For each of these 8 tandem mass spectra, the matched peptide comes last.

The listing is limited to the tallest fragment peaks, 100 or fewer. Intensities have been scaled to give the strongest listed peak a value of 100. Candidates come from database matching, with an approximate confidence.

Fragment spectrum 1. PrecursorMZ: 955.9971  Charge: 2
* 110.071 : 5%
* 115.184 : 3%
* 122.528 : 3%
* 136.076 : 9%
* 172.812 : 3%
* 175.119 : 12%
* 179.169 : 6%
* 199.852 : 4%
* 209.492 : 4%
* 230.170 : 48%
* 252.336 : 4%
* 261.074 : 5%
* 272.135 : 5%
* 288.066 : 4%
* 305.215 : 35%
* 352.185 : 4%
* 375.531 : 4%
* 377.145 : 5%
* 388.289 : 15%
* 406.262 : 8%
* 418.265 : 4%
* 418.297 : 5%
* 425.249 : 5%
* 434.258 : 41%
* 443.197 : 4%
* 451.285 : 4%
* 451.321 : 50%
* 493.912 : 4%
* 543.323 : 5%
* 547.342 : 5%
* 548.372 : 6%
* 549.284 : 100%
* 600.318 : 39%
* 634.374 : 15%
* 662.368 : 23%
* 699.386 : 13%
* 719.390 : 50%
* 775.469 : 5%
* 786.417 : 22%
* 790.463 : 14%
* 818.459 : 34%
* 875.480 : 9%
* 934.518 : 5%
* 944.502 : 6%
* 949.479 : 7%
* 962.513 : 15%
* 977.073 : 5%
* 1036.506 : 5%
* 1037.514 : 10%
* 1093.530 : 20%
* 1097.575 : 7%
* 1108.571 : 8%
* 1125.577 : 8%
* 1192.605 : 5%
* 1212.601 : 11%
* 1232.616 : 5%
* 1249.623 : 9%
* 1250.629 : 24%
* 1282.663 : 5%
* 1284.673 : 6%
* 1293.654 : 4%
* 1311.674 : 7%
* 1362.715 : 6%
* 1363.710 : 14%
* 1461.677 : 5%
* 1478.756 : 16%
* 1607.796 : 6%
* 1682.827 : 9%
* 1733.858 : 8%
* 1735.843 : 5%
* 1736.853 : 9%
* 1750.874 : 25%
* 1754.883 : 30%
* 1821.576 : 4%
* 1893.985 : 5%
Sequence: [+304.2071]-EDIGVGSYSVC[+45.9877]K[+304.2071] (fairly high)
Fragment matches: 136.076 = Imm-Y, 305.215 = whole tag, 406.262 = a1, 434.258 = b1, 451.321 = y1, 549.284 = b2, 600.318 = y2, 634.374 = a3, 662.368 = b3, 699.386 = y3, 719.390 = b4, 786.417 = y4, 790.463 = a5, 818.459 = b5, 875.480 = b6, 934.518 = a7, 944.502 = b7-18, 949.479 = y5, 962.513 = b7, 1036.506 = y6, 1093.530 = y7, 1097.575 = a8, 1125.577 = b8, 1192.605 = y8, 1212.601 = b9, 1249.623 = y9, 1311.674 = b10, 1362.715 = y10

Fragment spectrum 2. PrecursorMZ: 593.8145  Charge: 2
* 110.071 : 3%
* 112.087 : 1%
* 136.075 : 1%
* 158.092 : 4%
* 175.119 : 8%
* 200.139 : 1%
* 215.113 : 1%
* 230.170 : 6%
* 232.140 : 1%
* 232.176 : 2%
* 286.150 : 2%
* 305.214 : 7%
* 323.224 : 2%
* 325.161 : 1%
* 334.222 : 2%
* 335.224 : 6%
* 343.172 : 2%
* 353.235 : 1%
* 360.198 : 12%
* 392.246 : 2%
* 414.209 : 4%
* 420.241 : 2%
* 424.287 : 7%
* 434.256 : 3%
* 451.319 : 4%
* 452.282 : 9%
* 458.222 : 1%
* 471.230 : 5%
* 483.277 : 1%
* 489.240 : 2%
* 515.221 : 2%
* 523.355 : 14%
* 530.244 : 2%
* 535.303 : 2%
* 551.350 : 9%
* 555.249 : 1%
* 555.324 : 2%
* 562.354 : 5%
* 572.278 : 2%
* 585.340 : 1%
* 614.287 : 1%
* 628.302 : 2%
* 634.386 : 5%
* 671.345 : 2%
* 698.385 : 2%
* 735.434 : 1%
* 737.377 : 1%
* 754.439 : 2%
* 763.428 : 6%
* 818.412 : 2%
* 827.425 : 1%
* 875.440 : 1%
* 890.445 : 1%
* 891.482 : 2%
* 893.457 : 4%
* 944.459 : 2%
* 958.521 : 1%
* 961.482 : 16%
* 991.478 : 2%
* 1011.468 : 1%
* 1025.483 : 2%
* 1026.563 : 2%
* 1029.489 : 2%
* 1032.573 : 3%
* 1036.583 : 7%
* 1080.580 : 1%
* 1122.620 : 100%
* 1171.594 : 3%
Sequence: [TMTpro]-FVM[Oxidation]EQGR (high)
Fragment matches: 112.087 = Imm-R-17, 158.092 = y1-17, 175.119 = y1, 215.113 = y2-17, 232.140 = y2, 305.214 = whole tag, 343.172 = y3-17, 360.198 = y3, 424.287 = a1, 452.282 = b1, 471.230 = y4-18, 489.240 = y4, 523.355 = a2, 551.350 = b2, 572.278 = y5-64, 634.386 = b3-64, 671.345 = y6-64, 698.385 = b3, 763.428 = b4-64, 827.425 = b4, 891.482 = b5-64

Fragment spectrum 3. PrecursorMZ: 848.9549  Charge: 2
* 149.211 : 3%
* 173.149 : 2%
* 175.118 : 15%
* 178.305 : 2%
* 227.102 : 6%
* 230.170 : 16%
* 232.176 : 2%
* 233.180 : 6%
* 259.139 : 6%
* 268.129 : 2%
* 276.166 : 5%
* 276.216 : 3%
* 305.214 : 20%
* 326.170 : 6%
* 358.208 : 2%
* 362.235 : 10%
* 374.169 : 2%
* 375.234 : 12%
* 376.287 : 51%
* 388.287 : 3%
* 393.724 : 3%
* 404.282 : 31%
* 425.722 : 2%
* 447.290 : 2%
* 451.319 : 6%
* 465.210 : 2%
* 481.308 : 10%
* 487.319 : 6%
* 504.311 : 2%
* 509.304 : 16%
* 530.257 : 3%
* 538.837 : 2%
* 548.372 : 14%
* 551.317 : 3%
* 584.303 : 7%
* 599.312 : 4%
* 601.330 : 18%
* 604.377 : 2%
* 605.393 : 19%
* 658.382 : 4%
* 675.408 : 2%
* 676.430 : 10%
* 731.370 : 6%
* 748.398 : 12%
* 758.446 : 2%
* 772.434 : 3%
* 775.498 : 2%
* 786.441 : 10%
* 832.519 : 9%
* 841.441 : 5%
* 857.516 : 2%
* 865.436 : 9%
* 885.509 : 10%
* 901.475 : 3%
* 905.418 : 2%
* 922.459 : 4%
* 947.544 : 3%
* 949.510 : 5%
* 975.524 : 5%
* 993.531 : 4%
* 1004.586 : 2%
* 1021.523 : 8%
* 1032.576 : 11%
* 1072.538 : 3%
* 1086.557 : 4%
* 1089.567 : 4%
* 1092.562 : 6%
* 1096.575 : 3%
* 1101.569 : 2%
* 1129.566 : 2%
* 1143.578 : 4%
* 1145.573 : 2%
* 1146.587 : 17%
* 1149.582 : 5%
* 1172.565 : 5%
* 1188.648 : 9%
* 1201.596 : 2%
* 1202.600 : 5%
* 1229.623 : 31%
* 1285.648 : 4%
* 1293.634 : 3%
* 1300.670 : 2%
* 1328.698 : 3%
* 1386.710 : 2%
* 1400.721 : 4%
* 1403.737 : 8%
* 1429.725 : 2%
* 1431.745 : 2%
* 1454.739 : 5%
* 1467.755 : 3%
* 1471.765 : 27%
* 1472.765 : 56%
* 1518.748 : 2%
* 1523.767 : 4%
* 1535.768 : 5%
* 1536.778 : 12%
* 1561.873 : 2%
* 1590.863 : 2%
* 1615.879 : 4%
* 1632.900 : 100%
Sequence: [TMTpro]-VM[Oxidation]GNQVFPEVTR (high)
Fragment matches: 175.118 = y1, 259.139 = y2-17, 276.166 = y2, 305.214 = whole tag, 326.170 = internal PEV, 358.208 = y3-17, 374.169 = internal FPE, 375.234 = y3, 376.287 = a1, 404.282 = b1, 487.319 = b2-64, 551.317 = b2, 584.303 = y5-17, 601.330 = y5, 658.382 = b4-64, 731.370 = y6-17, 748.398 = y6, 786.441 = b5-64, 885.509 = b6-64, 949.510 = b6, 975.524 = y8, 1032.576 = b7-64, 1072.538 = y9-17, 1089.567 = y9, 1096.575 = b7, 1129.566 = y10-17, 1146.587 = y10, 1229.623 = y11-64, 1293.634 = y11, 1403.737 = b10-18

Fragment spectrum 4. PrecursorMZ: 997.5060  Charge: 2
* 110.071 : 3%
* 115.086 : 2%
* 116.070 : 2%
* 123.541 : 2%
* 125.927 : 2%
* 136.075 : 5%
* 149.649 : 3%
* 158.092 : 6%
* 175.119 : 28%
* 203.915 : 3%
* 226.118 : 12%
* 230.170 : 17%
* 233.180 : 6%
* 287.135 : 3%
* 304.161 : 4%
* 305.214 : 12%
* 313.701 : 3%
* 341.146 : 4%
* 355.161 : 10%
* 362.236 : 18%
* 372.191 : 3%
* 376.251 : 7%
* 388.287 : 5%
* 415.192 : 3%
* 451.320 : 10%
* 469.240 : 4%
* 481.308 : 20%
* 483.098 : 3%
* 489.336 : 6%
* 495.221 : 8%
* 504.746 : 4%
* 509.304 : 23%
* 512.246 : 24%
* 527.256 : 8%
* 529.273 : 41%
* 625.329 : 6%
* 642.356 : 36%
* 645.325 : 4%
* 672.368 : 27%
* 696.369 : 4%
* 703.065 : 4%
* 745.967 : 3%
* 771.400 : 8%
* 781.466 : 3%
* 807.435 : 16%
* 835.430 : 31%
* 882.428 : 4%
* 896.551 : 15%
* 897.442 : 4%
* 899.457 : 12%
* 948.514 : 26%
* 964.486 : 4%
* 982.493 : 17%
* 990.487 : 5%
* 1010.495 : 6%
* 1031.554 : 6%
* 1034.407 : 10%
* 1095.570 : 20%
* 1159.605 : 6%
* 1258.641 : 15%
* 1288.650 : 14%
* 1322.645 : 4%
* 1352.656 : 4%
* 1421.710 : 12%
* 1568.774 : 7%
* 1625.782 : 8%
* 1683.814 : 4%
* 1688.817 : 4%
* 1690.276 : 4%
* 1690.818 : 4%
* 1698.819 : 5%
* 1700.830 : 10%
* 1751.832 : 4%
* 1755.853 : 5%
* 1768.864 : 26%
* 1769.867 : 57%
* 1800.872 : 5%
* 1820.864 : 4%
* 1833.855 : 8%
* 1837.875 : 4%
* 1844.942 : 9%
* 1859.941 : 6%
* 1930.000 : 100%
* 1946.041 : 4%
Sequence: [TMTpro]-GFYYLM[Oxidation]QELPQER (high)
Fragment matches: 136.075 = Imm-Y, 158.092 = y1-17, 175.119 = y1, 287.135 = y2-17, 304.161 = y2, 305.214 = whole tag, 355.161 = internal PQE, 362.236 = b1, 415.192 = y3-17, 481.308 = a2, 509.304 = b2, 512.246 = y4-17, 529.273 = y4, 625.329 = y5-17, 642.356 = y5, 672.368 = b3, 771.400 = y6, 807.435 = a4, 835.430 = b4, 882.428 = y7-17, 899.457 = y7, 948.514 = b5, 982.493 = y8-64, 1031.554 = b6-64, 1159.605 = b7-64, 1258.641 = y10-64, 1288.650 = b8-64, 1322.645 = y10, 1352.656 = b8, 1421.710 = y11-64, 1568.774 = y12-64

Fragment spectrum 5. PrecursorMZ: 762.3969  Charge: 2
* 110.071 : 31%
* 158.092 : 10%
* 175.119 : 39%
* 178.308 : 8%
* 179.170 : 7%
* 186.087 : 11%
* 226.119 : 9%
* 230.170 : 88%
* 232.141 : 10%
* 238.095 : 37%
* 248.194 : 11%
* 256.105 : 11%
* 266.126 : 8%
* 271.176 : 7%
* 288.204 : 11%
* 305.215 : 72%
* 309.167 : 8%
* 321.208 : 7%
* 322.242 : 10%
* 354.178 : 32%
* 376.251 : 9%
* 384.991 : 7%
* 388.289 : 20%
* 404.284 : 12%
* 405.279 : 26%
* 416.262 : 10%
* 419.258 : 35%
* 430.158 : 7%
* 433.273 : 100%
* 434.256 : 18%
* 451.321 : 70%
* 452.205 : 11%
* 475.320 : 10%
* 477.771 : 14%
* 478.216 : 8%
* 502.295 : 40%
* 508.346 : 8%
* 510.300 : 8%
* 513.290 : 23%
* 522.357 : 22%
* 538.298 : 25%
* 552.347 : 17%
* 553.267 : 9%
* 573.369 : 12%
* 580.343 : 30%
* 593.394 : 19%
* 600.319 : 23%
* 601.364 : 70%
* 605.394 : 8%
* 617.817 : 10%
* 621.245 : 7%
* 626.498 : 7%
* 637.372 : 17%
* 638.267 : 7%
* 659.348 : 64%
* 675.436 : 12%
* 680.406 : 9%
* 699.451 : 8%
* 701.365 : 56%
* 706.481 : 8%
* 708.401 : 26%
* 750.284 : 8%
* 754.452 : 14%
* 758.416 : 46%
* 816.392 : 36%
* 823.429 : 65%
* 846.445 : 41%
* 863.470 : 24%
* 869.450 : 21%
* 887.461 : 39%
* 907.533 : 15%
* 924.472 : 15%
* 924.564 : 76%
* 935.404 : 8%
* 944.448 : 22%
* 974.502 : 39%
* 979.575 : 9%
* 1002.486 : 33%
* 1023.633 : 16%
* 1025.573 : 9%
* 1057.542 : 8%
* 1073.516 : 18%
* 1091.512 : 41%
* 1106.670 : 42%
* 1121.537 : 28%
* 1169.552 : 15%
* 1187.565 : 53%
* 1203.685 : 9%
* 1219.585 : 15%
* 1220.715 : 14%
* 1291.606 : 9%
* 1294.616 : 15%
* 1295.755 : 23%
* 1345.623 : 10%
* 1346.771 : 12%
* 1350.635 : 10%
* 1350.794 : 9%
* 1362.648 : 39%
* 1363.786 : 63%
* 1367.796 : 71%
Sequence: [+304.2071]-QFQDTC[+45.9877]K[+304.2071] (fairly high)
Fragment matches: 305.215 = whole tag, 405.279 = a1, 433.273 = b1, 451.321 = y1, 552.347 = a2, 580.343 = b2, 600.319 = y2, 680.406 = a3, 701.365 = y3, 708.401 = b3, 816.392 = y4, 823.429 = b4, 924.472 = b5, 944.448 = y5, 1073.516 = y6-18, 1091.512 = y6

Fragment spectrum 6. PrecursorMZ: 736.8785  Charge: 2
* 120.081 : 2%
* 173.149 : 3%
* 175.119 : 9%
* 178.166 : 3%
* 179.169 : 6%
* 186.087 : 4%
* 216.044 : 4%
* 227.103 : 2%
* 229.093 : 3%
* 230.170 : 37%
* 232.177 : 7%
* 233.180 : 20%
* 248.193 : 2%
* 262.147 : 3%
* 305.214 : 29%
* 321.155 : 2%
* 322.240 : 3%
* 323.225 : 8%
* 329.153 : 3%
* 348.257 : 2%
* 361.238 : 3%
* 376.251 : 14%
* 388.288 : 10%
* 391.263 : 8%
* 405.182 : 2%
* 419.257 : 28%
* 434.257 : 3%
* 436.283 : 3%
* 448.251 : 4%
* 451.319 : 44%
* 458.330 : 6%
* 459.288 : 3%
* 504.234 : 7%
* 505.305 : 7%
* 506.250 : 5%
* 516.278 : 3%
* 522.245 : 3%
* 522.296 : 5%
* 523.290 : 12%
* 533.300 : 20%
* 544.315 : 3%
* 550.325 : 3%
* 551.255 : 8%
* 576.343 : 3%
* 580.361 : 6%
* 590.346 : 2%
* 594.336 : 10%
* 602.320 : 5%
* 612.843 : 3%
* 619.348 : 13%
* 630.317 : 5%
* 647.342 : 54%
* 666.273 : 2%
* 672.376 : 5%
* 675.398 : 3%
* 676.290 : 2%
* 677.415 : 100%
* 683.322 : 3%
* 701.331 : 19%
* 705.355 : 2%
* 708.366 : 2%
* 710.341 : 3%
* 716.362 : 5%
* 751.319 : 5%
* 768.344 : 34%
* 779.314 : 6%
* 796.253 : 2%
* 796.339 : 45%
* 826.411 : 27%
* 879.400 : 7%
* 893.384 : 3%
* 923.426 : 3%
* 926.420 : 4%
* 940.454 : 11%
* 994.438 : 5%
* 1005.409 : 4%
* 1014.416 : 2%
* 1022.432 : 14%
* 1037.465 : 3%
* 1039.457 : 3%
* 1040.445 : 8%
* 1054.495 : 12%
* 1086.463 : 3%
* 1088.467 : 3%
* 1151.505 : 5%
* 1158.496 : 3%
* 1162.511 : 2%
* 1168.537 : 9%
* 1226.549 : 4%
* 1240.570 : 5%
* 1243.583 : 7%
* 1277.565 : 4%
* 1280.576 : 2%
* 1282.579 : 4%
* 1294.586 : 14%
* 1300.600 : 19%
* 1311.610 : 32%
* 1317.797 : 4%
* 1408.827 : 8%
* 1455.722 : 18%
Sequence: [+304.2071]-NNNC[+45.9877]PEK[+304.2071] (fairly high)
Fragment matches: 227.103 = internal PE, 229.093 = internal NN, 305.214 = whole tag, 391.263 = a1, 419.257 = b1, 451.319 = y1, 505.305 = a2, 516.278 = b2-17, 533.300 = b2, 580.361 = y2, 619.348 = a3, 630.317 = b3-17, 647.342 = b3, 677.415 = y3, 768.344 = a4, 779.314 = b4-17, 796.339 = b4, 826.411 = y4, 893.384 = b5, 923.426 = y5-17, 940.454 = y5, 994.438 = a6, 1005.409 = b6-17, 1022.432 = b6, 1037.465 = y6-17, 1054.495 = y6

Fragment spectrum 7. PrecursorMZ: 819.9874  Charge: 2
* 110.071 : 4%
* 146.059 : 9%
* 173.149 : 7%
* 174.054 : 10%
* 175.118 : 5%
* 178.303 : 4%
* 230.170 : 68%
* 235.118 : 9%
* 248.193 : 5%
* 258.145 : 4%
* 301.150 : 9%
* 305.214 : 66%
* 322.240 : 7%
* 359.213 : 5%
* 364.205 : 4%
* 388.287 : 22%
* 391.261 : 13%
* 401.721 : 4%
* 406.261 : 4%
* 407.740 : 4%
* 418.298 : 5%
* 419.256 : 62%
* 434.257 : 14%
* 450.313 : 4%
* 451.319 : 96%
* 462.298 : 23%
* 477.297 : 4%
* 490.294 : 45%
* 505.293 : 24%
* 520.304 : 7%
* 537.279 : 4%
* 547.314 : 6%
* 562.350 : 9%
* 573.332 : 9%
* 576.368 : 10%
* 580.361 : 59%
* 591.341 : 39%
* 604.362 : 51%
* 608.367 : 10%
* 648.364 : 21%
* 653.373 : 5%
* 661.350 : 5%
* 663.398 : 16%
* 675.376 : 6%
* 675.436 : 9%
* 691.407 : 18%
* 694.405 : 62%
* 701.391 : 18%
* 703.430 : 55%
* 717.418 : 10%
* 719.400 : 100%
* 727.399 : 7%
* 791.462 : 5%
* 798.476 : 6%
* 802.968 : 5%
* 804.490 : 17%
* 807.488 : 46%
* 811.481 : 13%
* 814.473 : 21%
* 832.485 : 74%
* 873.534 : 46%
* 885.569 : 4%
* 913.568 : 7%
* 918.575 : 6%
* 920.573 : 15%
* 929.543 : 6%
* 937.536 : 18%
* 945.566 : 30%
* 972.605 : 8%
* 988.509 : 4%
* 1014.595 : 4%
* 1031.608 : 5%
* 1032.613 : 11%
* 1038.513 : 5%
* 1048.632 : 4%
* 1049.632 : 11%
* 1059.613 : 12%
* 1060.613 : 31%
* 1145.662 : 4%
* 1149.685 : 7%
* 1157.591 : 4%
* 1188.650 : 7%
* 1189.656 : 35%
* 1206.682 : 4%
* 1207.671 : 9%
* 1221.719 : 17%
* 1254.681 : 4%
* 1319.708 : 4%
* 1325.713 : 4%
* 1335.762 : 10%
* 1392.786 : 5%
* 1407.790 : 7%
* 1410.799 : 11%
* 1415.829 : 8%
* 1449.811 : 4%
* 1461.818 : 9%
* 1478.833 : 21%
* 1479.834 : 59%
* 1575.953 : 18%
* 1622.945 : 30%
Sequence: [TMTpro]-NATQILNEK[TMTpro] (high)
Fragment matches: 301.150 = internal ATQ, 305.214 = whole tag, 391.261 = a1, 419.256 = b1, 451.319 = y1, 462.298 = a2, 490.294 = b2, 562.350 = y2-18, 573.332 = b3-18, 580.361 = y2, 591.341 = b3, 691.407 = a4, 694.405 = y3, 701.391 = b4-18, 719.400 = b4, 804.490 = a5, 807.488 = y4, 811.481 = prec-17^2, 814.473 = b5-18, 832.485 = b5, 920.573 = y5, 945.566 = b6, 1031.608 = y6-17, 1048.632 = y6, 1059.613 = b7, 1149.685 = y7, 1188.650 = b8

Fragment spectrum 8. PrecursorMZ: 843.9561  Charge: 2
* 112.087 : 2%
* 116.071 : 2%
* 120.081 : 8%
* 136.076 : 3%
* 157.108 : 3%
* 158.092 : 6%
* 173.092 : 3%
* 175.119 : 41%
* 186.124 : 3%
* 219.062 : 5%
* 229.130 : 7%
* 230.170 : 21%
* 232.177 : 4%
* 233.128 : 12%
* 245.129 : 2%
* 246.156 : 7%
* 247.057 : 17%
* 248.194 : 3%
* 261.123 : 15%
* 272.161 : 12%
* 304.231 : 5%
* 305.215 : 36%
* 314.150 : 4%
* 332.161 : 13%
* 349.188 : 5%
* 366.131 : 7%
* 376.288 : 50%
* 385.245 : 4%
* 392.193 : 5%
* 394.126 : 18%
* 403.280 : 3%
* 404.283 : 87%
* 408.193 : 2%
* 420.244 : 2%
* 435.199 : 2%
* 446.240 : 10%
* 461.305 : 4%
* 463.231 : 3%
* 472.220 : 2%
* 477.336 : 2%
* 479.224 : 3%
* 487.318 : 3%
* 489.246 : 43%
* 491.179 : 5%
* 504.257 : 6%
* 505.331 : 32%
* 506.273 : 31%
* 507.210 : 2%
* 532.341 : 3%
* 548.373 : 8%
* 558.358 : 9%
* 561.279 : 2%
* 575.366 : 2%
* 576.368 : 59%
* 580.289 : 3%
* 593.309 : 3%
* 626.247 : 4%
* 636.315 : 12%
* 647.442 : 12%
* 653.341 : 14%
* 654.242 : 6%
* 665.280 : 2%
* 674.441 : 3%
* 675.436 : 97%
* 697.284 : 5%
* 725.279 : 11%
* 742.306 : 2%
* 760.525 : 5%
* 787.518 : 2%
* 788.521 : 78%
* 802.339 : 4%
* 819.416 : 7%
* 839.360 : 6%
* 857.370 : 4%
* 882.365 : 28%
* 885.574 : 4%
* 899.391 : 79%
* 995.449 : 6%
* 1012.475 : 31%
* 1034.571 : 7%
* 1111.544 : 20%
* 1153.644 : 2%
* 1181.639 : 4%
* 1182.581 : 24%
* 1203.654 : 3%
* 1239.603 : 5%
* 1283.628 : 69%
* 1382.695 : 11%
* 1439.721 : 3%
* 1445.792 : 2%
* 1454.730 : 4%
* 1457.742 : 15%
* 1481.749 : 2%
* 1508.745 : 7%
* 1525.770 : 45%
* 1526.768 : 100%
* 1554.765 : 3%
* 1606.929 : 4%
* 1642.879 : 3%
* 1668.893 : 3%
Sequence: [+304.2071]-VTAVIPC[+45.9877]FPYAR (fairly high)
Fragment matches: 112.087 = Imm-R-17, 120.081 = Imm-F, 136.076 = Imm-Y, 157.108 = y1-18, 158.092 = y1-17, 173.092 = internal TA, 175.119 = y1, 219.062 = internal PC[+45.9877]-28, 229.130 = y2-17, 233.128 = internal PY-28, 245.129 = internal FP, 246.156 = y2, 247.057 = internal PC[+45.9877], 261.123 = internal PY, 272.161 = internal TAV, 305.215 = whole tag, 332.161 = internal PYA, 376.288 = a1, 385.245 = internal TAVI, 392.193 = y3-17, 394.126 = internal PC[+45.9877]F, 404.283 = b1, 408.193 = internal FPY, 477.336 = a2, 487.318 = b2-18, 489.246 = y4-17, 491.179 = internal PC[+45.9877]FP, 505.331 = b2, 506.273 = y4, 507.210 = internal IPC[+45.9877]F, 548.373 = a3, 558.358 = b3-18, 576.368 = b3, 636.315 = y5-17, 647.442 = a4, 653.341 = y5, 654.242 = internal PC[+45.9877]FPY, 675.436 = b4, 725.279 = internal PC[+45.9877]FPYA, 760.525 = a5, 788.521 = b5, 802.339 = y6, 882.365 = y7-17, 885.574 = b6, 899.391 = y7, 995.449 = y8-17, 1012.475 = y8, 1034.571 = b7, 1111.544 = y9, 1153.644 = a8, 1181.639 = b8, 1182.581 = y10, 1283.628 = y11

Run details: Source species: Mus musculus. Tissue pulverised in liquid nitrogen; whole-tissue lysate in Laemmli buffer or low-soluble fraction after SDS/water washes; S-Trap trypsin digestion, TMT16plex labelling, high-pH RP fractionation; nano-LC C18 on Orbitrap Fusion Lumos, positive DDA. The protease used was trypsin. Measurements were performed with Orbitrap Fusion Lumos as the instrument.